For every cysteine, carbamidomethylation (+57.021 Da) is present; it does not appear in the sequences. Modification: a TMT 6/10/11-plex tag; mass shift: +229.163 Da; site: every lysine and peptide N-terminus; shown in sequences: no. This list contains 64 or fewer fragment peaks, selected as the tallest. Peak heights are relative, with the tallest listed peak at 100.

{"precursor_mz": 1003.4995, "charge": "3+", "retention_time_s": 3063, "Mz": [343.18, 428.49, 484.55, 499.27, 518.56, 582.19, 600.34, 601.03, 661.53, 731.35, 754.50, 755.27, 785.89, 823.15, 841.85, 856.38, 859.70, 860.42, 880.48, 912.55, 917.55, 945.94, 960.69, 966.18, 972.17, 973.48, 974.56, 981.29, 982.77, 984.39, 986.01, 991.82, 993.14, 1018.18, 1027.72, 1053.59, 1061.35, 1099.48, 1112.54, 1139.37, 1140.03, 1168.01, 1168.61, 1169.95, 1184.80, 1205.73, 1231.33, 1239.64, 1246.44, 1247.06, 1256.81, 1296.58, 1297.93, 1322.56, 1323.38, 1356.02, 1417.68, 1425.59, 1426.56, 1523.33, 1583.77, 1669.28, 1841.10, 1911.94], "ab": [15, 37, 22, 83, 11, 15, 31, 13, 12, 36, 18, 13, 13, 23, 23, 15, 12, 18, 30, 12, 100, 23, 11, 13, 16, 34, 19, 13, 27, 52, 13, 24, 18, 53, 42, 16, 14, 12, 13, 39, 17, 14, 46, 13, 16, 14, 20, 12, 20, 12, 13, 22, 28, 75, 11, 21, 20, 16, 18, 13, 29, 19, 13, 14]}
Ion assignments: 499.27 [y4], 1322.56 [y11], 1018.18 [b16++], 984.39 [b7], 1168.61 [b9], 1139.37 [b18++], 731.35 [y6], 973.48 [y8], 600.34 [y5 or b3], 1583.77 [y13], 1417.68 [b23++], 974.56 [y8 iso1], 860.42 [y7], 1425.59 [b11], 343.18 [b1], 856.38 [y14++ or b6], 1911.94 [y16], 1112.54 [y19++], 1169.95 [y20++], 1247.06 [b20-NH3++ or b20-H2O++], 1323.38 [y11 iso1]
Matches:
* LQEANAQLAEQTCPHDLEMTPVQR, 0.99
Backbone bonds with an ion: 13 of 23; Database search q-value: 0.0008; Source protein: Lethal(2) giant larvae protein homolog 1 (Llgl1, Q80Y17); Taxon: Mus musculus; Precursor neutral mass: 3007.477 Da

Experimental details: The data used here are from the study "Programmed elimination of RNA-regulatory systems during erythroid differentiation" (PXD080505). Species listed for the study: Homo sapiens and Mus musculus. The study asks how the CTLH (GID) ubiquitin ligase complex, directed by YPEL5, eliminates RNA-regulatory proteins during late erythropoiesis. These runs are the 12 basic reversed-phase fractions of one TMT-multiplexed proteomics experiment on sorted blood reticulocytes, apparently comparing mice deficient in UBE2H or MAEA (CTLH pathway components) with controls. Sample details: material: sorted blood reticulocytes; method: TMT multiplexed, SPS-MS3 with FAIMS; fraction: BPRP fraction 09. The proteins underwent trypsin digestion. Which fragmentation method? CID. Fragments were measured at unit resolution, so match them within 0.5 m/z.